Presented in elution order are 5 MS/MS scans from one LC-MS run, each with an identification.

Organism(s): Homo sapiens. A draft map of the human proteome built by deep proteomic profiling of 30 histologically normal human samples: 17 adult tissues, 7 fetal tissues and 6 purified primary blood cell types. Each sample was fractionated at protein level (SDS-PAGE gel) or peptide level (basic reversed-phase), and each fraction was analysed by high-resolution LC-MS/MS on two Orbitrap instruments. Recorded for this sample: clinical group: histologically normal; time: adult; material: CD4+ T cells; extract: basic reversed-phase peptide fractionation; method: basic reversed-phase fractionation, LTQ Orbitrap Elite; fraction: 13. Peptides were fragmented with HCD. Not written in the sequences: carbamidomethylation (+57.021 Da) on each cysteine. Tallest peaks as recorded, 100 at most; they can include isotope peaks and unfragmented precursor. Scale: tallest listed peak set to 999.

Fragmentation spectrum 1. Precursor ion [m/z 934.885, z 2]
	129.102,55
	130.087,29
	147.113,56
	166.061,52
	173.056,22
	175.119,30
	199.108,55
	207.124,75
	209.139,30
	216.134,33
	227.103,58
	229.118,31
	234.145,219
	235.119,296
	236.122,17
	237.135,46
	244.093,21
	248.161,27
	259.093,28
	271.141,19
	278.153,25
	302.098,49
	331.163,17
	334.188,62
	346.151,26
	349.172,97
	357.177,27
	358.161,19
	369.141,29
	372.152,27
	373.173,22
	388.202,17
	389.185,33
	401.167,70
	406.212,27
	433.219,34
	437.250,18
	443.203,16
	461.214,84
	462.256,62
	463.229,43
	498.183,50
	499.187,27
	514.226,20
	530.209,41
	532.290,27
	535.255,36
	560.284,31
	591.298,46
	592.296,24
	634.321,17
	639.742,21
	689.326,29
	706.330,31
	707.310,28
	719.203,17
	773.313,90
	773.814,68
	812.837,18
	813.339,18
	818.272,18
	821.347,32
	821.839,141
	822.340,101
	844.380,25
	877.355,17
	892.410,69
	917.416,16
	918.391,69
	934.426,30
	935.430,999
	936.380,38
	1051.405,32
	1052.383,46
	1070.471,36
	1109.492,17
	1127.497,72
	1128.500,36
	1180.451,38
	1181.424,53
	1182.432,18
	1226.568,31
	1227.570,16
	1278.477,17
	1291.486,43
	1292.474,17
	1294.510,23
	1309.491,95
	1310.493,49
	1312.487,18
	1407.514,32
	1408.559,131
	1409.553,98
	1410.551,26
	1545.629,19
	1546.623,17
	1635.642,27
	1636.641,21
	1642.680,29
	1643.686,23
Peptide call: PEPHVEEDDDDELDSK
Est. probability: 0.99
Competing matches: none in contention
Calculated mass: 1867.7596 Da | Intensity explained: 54% | Cleavages seen: 13 of 15 | Source protein: Rho GDP-dissociation inhibitor 2 (ARHGDIB, P52566) | Protein's organism: Homo sapiens | Observed mass: 1867.755 Da
Interpreted peaks: 129.102 (y_1-18) | 130.087 (y_1-17) | 147.113 (y_1) | 199.108 (a_2) | 207.124 (internal PH-28) | 209.139 (internal HV-28) | 216.134 (y_2-18) | 227.103 (b_2) | 229.118 (internal VE) | 234.145 (y_2) | 235.119 (internal PH) | 236.122 (internal PH iso1) | 237.135 (internal HV) | 259.093 (internal EE) | 331.163 (y_3-18) | 334.188 (internal PHV) | 349.172 (y_3) | 358.161 (internal VEE) | 433.219 (a_4) | 443.203 (b_4-18) | 461.214 (b_4) | 462.256 (y_4) | 463.229 (internal EPHV) | 532.290 (a_5) | 560.284 (b_5) | 591.298 (y_5) | 592.296 (y_5 iso1) | 639.742 (b_11(2+)) | 689.326 (b_6) | 706.330 (y_6) | 773.313 (y_13(2+)) | 773.814 (y_13(2+) iso1) | 812.837 (y_14-18(2+)) | 813.339 (y_14-18(2+) iso1) | 821.347 (y_7) | 821.839 (y_14(2+)) | 822.340 (y_14(2+) iso1) | 877.355 (y_15-18(2+)) | 1051.405 (y_9) | 1180.451 (y_10) | 1278.477 (b_11) | 1291.486 (y_11-18) | 1309.491 (y_11) | 1310.493 (y_11 iso1) | 1407.514 (b_12) | 1408.559 (y_12) | 1409.553 (y_12 iso1) | 1410.551 (y_12 iso2) | 1545.629 (y_13) | 1546.623 (y_13 iso1) | 1635.642 (b_14) | 1636.641 (b_14 iso1) | 1642.680 (y_14) | 1643.686 (y_14 iso1)

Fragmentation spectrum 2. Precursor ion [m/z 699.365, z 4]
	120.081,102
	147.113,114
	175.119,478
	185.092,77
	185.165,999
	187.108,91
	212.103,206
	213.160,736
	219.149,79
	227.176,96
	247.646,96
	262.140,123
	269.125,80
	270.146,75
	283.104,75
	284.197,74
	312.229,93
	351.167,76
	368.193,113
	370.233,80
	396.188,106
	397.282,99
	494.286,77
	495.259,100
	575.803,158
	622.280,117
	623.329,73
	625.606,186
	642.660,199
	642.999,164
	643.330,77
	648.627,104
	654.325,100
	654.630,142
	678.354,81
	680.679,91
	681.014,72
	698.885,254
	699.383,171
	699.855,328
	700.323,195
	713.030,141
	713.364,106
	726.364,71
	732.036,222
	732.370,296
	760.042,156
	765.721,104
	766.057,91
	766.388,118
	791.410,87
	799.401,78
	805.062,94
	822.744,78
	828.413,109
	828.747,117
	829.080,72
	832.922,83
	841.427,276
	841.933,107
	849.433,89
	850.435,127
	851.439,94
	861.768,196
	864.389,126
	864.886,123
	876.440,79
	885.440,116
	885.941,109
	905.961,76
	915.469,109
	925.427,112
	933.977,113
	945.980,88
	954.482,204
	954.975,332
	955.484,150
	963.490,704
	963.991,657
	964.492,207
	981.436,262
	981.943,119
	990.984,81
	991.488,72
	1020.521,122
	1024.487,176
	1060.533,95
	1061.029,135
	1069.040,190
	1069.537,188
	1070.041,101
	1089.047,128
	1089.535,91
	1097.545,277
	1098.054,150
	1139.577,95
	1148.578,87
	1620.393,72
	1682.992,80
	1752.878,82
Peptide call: VIVSTTGPNPFTTLTDRELEEYRR
Est. probability: 0.99
Competing matches: none in contention
Calculated mass: 2793.4297 Da | Intensity explained: 61% | Cleavages seen: 13 of 23 | Source protein: Alpha-adducin (ADD1, P35611) | Protein's organism: Homo sapiens | Observed mass: 2793.431 Da
Interpreted peaks: 120.081 (F immonium) | 175.119 (y_1) | 185.165 (a_2) | 187.108 (internal VS) | 212.103 (internal PN) | 213.160 (b_2) | 247.646 (y_3(2+)) | 269.125 (internal GPN) | 312.229 (b_3) | 494.286 (y_3) | 575.803 (y_8(2+)) | 623.329 (y_4) | 642.660 (y_15(3+)) | 642.999 (y_15(3+) iso1) | 643.330 (y_15(3+) iso2) | 680.679 (y_16(3+)) | 681.014 (y_16(3+) iso1) | 713.030 (y_17(3+)) | 713.364 (y_17(3+) iso1) | 732.036 (y_18(3+)) | 732.370 (y_18(3+) iso1) | 765.721 (y_19(3+)) | 766.057 (y_19(3+) iso1) | 766.388 (y_19(3+) iso2) | 799.401 (y_20(3+)) | 828.413 (y_21(3+)) | 828.747 (y_21(3+) iso1) | 829.080 (y_21(3+) iso2) | 832.922 (y_13-17(2+)) | 841.427 (y_13(2+)) | 841.933 (y_13(2+) iso1) | 905.961 (y_14-18(2+)) | 954.482 (y_15-18(2+)) | 954.975 (y_15-17(2+)) | 955.484 (y_15-17(2+) iso1) | 963.490 (y_15(2+)) | 963.991 (y_15(2+) iso1) | 964.492 (y_15(2+) iso2) | 1020.521 (y_16(2+)) | 1060.533 (y_17-17(2+)) | 1061.029 (y_17-17(2+) iso1) | 1069.040 (y_17(2+)) | 1069.537 (y_17(2+) iso1) | 1070.041 (y_17(2+) iso2) | 1089.047 (y_18-17(2+)) | 1097.545 (y_18(2+)) | 1098.054 (y_18(2+) iso1)

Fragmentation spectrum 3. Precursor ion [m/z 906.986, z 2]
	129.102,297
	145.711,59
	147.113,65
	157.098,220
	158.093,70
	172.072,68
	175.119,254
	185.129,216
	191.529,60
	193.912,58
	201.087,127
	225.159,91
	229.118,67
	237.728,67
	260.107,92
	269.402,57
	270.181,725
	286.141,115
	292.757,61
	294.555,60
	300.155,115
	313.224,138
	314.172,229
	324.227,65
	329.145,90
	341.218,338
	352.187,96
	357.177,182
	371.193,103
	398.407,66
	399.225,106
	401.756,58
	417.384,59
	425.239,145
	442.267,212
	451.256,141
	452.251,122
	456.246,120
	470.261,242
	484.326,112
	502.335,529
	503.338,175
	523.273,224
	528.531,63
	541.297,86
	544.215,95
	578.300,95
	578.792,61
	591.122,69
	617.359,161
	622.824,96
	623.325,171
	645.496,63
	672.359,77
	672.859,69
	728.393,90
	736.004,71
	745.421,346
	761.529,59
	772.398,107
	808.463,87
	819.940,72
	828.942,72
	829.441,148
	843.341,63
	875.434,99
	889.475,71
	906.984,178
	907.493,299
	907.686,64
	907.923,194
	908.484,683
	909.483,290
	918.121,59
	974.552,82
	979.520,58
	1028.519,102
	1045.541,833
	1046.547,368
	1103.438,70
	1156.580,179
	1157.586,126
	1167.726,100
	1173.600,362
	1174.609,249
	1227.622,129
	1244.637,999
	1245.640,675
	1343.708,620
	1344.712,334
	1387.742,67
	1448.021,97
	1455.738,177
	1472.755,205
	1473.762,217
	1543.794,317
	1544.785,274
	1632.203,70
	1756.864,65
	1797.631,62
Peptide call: GVLAEVAQHYQDTLIR
Est. probability: 0.99
Competing matches: none in contention
Calculated mass: 1811.9530 Da | Intensity explained: 71% | Cleavages seen: 11 of 15 | Source protein: Ras GTPase-activating-like protein IQGAP1 (IQGAP1, P46940) | Protein's organism: Homo sapiens | Observed mass: 1811.957 Da
Interpreted peaks: 129.102 (a_2) | 157.098 (b_2) | 158.093 (y_1-17) | 175.119 (y_1) | 185.129 (internal LA) | 201.087 (internal AE) | 229.118 (internal EV) | 270.181 (b_3) | 300.155 (internal AEV) | 313.224 (a_4) | 314.172 (internal LAE) | 341.218 (b_4) | 371.193 (internal AEVA) | 442.267 (a_5) | 452.251 (b_5-18) | 470.261 (b_5) | 484.326 (y_4-18) | 502.335 (y_4) | 503.338 (y_4 iso1) | 523.273 (y_8(2+)) | 544.215 (internal HYQD) | 578.300 (y_9-18(2+)) | 578.792 (y_9-17(2+)) | 617.359 (y_5) | 622.824 (y_10(2+)) | 672.359 (y_11(2+)) | 672.859 (y_11(2+) iso1) | 728.393 (y_6-17) | 745.421 (y_6) | 772.398 (y_13(2+)) | 828.942 (y_14(2+)) | 906.984 (prec(2+)) | 907.493 (prec(2+) iso1) | 1028.519 (y_8-17) | 1045.541 (y_8) | 1046.547 (y_8 iso1) | 1156.580 (y_9-17) | 1157.586 (y_9-17 iso1) | 1173.600 (y_9) | 1174.609 (y_9 iso1) | 1227.622 (y_10-17) | 1244.637 (y_10) | 1245.640 (y_10 iso1) | 1343.708 (y_11) | 1344.712 (y_11 iso1) | 1455.738 (y_12-17) | 1472.755 (y_12) | 1473.762 (y_12 iso1) | 1543.794 (y_13) | 1544.785 (y_13 iso1)

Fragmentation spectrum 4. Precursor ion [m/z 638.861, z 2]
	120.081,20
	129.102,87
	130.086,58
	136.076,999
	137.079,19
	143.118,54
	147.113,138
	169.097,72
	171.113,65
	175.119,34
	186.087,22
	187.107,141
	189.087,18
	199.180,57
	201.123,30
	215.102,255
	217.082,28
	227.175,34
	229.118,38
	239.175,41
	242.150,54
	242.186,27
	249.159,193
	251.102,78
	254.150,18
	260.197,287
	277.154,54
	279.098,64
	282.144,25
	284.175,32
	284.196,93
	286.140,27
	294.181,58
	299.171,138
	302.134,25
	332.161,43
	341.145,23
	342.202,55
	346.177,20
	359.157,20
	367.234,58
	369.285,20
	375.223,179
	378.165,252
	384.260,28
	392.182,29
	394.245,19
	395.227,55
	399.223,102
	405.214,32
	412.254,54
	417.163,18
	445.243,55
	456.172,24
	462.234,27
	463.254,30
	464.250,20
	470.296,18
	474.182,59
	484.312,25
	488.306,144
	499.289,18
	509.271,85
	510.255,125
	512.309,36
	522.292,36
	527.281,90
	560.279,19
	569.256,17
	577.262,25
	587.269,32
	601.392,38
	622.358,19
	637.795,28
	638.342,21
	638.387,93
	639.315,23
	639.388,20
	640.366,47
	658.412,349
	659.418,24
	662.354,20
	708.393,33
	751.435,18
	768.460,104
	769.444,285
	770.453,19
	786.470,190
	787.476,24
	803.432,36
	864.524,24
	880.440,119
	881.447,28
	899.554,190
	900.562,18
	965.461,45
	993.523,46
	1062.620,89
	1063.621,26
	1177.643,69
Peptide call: VDYIQGLLDLK
Est. probability: 0.99
Competing matches: none in contention
Calculated mass: 1275.7075 Da | Intensity explained: 72% | Cleavages seen: 10 of 10 | Source protein: Cullin-3 (CUL3, Q13618) | Protein's organism: Homo sapiens | Observed mass: 1275.707 Da
Interpreted peaks: 129.102 (y_1-18) | 130.086 (y_1-17) | 136.076 (Y immonium) | 137.079 (Y immonium iso1) | 143.118 (internal GL-28) | 147.113 (y_1) | 171.113 (internal GL) | 186.087 (internal QG) | 187.107 (a_2) | 199.180 (internal LL-28) | 201.123 (internal LD-28) | 215.102 (b_2) | 227.175 (internal LL) | 229.118 (internal LD) | 242.150 (internal IQ) | 242.186 (y_2-18) | 249.159 (internal YI-28) | 251.102 (internal DY-28) | 260.197 (y_2) | 277.154 (internal YI) | 279.098 (internal DY) | 284.196 (internal GLL) | 299.171 (internal IQG) | 342.202 (internal LLD) | 375.223 (y_3) | 378.165 (b_3) | 392.182 (internal DYI) | 399.223 (internal GLLD) | 405.214 (internal YIQ) | 412.254 (internal IQGL) | 462.234 (internal YIQG) | 470.296 (y_4-18) | 488.306 (y_4) | 601.392 (y_5) | 658.412 (y_6) | 659.418 (y_6 iso1) | 768.460 (y_7-18) | 769.444 (y_7-17) | 770.453 (y_7-17 iso1) | 786.470 (y_7) | 787.476 (y_7 iso1) | 899.554 (y_8) | 900.562 (y_8 iso1) | 1062.620 (y_9) | 1063.621 (y_9 iso1) | 1177.643 (y_10)

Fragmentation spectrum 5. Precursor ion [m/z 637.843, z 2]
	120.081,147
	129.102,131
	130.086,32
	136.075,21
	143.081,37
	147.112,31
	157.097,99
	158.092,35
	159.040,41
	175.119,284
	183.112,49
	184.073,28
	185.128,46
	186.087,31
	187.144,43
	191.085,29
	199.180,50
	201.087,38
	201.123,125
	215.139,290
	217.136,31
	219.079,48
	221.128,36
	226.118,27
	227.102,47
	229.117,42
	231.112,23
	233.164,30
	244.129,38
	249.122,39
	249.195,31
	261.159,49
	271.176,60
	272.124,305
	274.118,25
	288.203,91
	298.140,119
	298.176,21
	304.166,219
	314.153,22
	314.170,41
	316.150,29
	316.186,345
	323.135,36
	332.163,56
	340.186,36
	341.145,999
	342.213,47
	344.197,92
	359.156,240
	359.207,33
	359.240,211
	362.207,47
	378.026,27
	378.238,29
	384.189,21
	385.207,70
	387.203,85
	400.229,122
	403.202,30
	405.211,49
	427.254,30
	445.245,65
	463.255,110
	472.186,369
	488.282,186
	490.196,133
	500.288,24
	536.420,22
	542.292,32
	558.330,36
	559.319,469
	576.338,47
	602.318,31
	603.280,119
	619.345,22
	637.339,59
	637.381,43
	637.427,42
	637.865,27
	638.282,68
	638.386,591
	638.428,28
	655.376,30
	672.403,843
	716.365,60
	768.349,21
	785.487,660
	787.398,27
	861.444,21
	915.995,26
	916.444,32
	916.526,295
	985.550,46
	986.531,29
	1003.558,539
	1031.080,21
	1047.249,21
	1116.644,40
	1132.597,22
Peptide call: [Carbamyl]-DISMILAEAIR
Est. probability: 0.99
Competing matches: none in contention
Calculated mass: 1273.6700 Da | Intensity explained: 64% | Cleavages seen: 10 of 10 | Observed mass: 1273.671 Da
Interpreted peaks: 158.092 (y_1-17) | 159.040 (b_1) | 175.119 (y_1) | 183.112 (internal IS-18) | 185.128 (internal LA) | 191.085 (internal SM-28) | 201.087 (internal AE) | 201.123 (internal IS) | 219.079 (internal SM) | 244.129 (a_2) | 271.176 (y_2-17) | 272.124 (b_2) | 288.203 (y_2) | 314.153 (internal ISM-18) | 314.170 (internal LAE) | 332.163 (internal ISM) | 341.145 (b_3-18) | 342.213 (y_3-17) | 359.156 (b_3) | 359.240 (y_3) | 385.207 (internal LAEA) | 427.254 (internal ILAE) | 445.245 (internal ISMI) | 472.186 (b_4-18) | 488.282 (y_4) | 490.196 (b_4) | 542.292 (y_5-17) | 559.319 (y_5) | 603.280 (b_5) | 655.376 (y_6-17) | 672.403 (y_6) | 716.365 (b_6) | 785.487 (y_7) | 787.398 (b_7) | 916.444 (b_8) | 916.526 (y_8) | 985.550 (y_9-18) | 986.531 (y_9-17) | 1003.558 (y_9) | 1116.644 (y_10)